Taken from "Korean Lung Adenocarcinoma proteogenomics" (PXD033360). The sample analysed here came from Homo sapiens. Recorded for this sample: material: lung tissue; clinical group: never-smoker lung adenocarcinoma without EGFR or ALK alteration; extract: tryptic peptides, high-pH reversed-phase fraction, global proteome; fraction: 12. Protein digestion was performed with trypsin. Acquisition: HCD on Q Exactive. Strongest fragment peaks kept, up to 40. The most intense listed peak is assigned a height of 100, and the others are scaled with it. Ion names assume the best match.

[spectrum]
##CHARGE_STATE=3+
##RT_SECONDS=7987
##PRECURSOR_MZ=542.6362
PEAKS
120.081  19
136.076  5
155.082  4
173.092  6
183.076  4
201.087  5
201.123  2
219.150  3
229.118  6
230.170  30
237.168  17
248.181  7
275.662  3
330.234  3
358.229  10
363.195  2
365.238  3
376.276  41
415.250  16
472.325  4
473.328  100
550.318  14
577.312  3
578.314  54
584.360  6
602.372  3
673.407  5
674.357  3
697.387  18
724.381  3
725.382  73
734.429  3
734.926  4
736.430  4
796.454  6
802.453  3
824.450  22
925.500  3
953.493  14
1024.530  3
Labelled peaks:
ion	m/z
y1	376.276
y2	473.328
y2++	237.168
y3	602.372
y4	673.407
y5	802.453
b1	358.229
b2	415.250
b3	578.314
b4	725.382
b5	824.450
b6	953.493
b7	1024.530
y3-H2O	584.360
a1	330.234
a3	550.318
a4	697.387
a5	796.454
a6	925.500
internal EA-CO	173.092
internal EA-H2O	183.076
internal EA	201.087
internal VE-CO	201.123
internal VE	229.118
immonium F	120.081
immonium Y	136.076
cleaved tag	230.170
Sequence: (tmt)-QGYFVEAQ(deam)PK(tmt) (almost certain, 99%)
Mods: a TMT 6/10/11-plex tag on the N-terminus, deamidation on Q8 and a TMT 6/10/11-plex tag on K10 | Explained intensity: 92% | Bond coverage: 9 of 9 | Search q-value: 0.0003 | Taxon: Homo sapiens